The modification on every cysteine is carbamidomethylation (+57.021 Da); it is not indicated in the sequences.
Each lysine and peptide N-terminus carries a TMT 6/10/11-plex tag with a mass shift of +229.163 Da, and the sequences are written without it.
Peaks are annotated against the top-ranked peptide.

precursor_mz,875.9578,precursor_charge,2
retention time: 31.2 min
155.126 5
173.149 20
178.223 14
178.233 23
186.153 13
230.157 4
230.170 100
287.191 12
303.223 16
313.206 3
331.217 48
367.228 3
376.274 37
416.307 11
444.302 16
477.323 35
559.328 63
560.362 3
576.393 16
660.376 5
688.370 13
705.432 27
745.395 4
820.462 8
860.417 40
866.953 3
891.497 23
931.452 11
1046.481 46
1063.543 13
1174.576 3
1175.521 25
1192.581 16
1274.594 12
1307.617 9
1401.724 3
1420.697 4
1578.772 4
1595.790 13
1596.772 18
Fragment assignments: y1 376.274, y2 477.323, y3 576.393, y4 705.432, y5 820.462, y6 891.497, y8 1063.543, y9 1192.581, y10 1307.617, y11 1420.697, b1 331.217, b2 444.302, b3 559.328, b4 688.370, b5 745.395, b6 860.417, b7 931.452, b8 1046.481, b9 1175.521, b10 1274.594, y9-H2O 1174.576, a1 303.223, a2 416.307, a4 660.376, prec-H2O^2+ 866.953, intact tag 230.170
Candidates:
1. TIDEGDADEVTK (0.99)
Calculated monoisotopic mass: 1749.9038 Da
Error: -1.6 ppm
Intensity explained: 82%
Bond coverage: 11 of 11
Protein match: Lysine-specific demethylase (Kdm3b, A0A8I5ZXX2)
Protein positions: 1590-1601
Species: Rattus norvegicus
Neutral mass: 1749.901 Da
Order not shown by the fragments: none

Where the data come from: Derived from Rattus norvegicus. The peptides come from proteins digested with trypsin. Instrument used: Q Exactive. Fragmentation used: HCD.